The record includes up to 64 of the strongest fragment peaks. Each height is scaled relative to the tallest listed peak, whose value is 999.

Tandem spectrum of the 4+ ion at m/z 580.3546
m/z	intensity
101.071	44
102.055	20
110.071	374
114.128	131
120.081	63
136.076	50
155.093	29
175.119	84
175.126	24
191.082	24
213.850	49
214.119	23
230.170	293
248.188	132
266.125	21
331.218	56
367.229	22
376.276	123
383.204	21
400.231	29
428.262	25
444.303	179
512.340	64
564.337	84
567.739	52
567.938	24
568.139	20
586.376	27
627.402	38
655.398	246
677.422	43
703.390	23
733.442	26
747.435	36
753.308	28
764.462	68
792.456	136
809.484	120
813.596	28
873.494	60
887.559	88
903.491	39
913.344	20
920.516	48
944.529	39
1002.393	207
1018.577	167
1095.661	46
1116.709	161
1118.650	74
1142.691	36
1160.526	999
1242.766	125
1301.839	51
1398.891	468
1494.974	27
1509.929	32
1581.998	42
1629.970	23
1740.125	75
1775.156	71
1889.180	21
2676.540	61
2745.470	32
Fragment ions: 101.07 (Q immonium); 110.07 (H immonium); 230.17 (cleaved tag); 331.22 (b1); 376.28 (y1); 444.30 (b2); 512.34 (internal PGK(tmt)); 564.34 (y3); 627.40 (a4); 655.40 (b4); 677.42 (y4); 764.46 (a5); 792.46 (b5); 887.56 (y6); 903.49 (b6-NH3); 920.52 (b6); 1301.84 (y8); 1398.89 (y9); 1509.93 (y10-NH3)
Likeliest peptide: (tmt)-TIPNHQPGK(tmt)PLLGMK(tmt), 99%
Theoretical neutral mass: 2317.3913 Da; Bond coverage: 10 of 14; Protein's organism: Homo sapiens; Order not shown by the fragments: P3-N4, G8-K9, P10-L11, G13-M14

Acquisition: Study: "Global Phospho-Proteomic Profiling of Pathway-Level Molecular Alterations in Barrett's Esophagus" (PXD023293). Species of origin: Homo sapiens. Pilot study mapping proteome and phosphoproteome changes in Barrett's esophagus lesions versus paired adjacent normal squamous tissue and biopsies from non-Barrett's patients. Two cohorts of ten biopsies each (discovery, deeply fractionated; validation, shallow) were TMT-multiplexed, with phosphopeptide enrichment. Sample details: material: esophageal biopsy; multiplexed: Barrett's esophagus, paired adjacent normal and non-Barrett's control biopsies. Digestion: trypsin. The spectra were recorded on Q Exactive HF-X. These are deconvoluted peaks, so an ion of higher charge, the precursor included, can appear at its 1+ m/z.